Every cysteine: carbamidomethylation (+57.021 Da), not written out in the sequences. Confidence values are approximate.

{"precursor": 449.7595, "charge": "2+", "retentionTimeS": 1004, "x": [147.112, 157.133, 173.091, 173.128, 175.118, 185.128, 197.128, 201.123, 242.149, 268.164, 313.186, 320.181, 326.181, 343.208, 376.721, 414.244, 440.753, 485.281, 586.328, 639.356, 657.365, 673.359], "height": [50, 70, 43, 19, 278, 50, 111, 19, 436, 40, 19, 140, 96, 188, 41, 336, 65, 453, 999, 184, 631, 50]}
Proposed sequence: GALATAAPAR, 99%
Modifications: none
Share of listed intensity explained: 83%
Bonds covered: 5 of 9
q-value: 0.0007
Residues whose order the peaks leave open: G1-L3, T5-A6, P8-A9
Assignments: 157.133 = int(AL-CO), 173.091 = int(AT), 175.118 = y1+, 185.128 = int(AL), 242.149 = b3+, 313.186 = b4+, 320.181 = y7-H2O++, 326.181 = y3-NH3+, 343.208 = y3+, 376.721 = y8-H2O++, 414.244 = y4+, 440.753 = parent-H2O++, 586.328 = y6+, 639.356 = y7-H2O+, 657.365 = y7+

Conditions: The digestion used trypsin. Analysis was carried out on Q Exactive HF.